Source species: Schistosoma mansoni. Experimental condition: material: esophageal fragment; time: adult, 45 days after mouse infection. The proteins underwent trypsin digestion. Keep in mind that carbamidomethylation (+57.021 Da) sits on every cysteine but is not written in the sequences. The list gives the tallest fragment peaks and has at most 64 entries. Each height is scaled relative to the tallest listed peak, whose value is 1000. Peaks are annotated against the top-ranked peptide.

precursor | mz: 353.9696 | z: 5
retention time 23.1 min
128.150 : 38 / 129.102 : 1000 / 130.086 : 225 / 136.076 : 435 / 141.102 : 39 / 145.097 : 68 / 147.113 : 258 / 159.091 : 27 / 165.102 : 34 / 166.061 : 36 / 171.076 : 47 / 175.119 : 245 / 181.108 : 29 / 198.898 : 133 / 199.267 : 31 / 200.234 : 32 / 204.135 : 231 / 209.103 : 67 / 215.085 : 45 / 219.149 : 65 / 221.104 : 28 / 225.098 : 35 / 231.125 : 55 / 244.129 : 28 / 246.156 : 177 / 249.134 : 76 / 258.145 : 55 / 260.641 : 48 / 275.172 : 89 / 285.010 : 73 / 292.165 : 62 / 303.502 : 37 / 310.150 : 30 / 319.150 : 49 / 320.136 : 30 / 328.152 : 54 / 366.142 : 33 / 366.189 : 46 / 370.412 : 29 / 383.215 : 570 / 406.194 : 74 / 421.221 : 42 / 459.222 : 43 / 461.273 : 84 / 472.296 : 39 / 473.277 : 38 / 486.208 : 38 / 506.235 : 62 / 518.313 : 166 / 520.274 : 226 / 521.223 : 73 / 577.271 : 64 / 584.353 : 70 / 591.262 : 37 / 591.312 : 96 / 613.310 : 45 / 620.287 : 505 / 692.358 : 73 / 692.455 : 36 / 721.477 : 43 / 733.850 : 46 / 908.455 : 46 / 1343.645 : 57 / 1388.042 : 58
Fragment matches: 175.119 is y_1 +R, 246.156 is y_2 +A, 383.215 is y_3 +H, 520.274 is y_4 +H, 260.641 is y_4^2, 591.312 is y_5 +A, 692.358 is y_6 +T, 613.310 is b_5, 366.189 is y_3-NH3, 249.134 is b_2-NH3, 406.194 is b_7-NH3^2, 310.150 is int TAH
Top candidate: KHEAFQSDMTAHHAR (high, 99%)
Mods: none
Elemental formula: C74H112N26O23S
Calculated monoisotopic mass: 1764.8114 Da
Mass error: +0.1 ppm
Bond coverage: 7 of 14
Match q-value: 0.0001
Protein's organism: Schistosoma mansoni